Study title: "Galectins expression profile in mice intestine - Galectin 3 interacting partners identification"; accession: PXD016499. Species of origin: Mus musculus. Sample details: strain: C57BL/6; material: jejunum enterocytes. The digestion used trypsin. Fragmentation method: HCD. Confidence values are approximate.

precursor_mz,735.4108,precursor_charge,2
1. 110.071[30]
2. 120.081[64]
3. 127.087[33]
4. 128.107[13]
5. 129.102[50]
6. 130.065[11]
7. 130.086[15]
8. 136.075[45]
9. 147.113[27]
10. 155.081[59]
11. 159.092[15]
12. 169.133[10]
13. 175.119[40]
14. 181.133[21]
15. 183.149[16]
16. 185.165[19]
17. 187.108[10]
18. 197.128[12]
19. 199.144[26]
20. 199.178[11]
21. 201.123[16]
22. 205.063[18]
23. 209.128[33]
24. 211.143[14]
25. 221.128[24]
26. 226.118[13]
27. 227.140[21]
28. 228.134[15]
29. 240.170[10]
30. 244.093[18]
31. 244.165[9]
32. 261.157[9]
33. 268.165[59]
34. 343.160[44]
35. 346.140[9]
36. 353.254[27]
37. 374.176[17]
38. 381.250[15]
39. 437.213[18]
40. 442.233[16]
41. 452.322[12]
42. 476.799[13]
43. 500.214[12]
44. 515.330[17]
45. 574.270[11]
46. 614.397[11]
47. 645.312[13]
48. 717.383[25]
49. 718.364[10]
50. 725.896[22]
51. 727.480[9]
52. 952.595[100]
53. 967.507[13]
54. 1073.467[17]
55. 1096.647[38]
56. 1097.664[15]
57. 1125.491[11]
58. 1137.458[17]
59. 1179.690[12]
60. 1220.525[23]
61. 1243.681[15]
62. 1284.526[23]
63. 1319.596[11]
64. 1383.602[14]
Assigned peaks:
* 175.12 = y1
* 515.33 = y5
* 614.40 = y6
* 727.48 = y7
* 952.60 = y9
* 476.80 = y9(2+)
* 1096.65 = y11
* 1243.68 = y12
* 227.14 = b2
* 374.18 = b3
* 1179.69 = y12-CH4SO
* 209.13 = b2-H2O
* 500.21 = b5-H2O
* 199.14 = a2
Best hit: (ac)-ALM(ox)GSPQLVAAVVR (80%)